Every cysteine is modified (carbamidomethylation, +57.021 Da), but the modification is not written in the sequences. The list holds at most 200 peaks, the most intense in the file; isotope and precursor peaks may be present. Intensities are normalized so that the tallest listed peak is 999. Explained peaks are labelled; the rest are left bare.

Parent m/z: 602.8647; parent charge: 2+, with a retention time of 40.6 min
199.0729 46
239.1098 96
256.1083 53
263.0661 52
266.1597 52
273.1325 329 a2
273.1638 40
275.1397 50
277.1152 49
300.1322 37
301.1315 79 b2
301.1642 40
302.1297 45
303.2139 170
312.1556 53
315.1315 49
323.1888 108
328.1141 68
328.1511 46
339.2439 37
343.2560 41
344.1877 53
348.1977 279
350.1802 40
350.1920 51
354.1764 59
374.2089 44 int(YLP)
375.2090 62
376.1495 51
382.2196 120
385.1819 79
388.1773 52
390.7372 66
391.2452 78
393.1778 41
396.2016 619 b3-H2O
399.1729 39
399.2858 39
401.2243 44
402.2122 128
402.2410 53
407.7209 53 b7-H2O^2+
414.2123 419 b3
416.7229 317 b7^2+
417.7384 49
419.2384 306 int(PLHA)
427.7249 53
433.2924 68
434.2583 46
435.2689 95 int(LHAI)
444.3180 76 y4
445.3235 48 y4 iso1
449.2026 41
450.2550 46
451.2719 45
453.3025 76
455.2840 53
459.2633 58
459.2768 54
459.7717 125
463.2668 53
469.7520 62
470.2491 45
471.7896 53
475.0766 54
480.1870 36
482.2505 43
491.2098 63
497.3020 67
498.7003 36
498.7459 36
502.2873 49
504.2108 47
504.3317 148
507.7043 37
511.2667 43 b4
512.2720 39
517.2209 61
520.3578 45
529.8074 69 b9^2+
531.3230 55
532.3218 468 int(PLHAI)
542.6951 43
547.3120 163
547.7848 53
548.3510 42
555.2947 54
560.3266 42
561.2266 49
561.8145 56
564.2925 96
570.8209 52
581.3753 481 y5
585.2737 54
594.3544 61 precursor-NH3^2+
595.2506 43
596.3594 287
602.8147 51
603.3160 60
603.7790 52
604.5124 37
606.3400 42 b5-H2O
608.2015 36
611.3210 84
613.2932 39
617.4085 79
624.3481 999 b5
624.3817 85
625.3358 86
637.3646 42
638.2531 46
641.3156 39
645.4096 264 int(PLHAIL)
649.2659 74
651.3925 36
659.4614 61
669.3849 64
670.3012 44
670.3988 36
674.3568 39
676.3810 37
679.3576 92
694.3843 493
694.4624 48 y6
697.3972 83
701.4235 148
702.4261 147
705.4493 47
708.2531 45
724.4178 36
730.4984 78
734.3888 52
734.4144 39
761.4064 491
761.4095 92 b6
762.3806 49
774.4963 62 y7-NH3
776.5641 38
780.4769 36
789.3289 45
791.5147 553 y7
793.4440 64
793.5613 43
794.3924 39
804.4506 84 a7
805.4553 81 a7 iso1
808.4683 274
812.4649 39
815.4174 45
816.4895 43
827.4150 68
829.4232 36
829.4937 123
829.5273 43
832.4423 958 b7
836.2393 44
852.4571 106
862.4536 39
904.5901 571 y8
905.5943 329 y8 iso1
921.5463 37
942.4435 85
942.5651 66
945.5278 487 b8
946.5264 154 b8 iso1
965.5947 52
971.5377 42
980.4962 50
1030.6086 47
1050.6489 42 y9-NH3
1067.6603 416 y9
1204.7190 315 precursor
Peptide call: HYLPLHAILK [99%]
Mods: none; Formula: C59H93N15O12; Error: +1.7 ppm; Bond coverage: 9 of 9; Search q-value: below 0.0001; Observed mass: 1203.715 Da; Residues the ladder does not order: none

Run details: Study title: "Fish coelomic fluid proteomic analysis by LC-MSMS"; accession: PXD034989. Digested with trypsin. Which instrument? timsTOF Pro.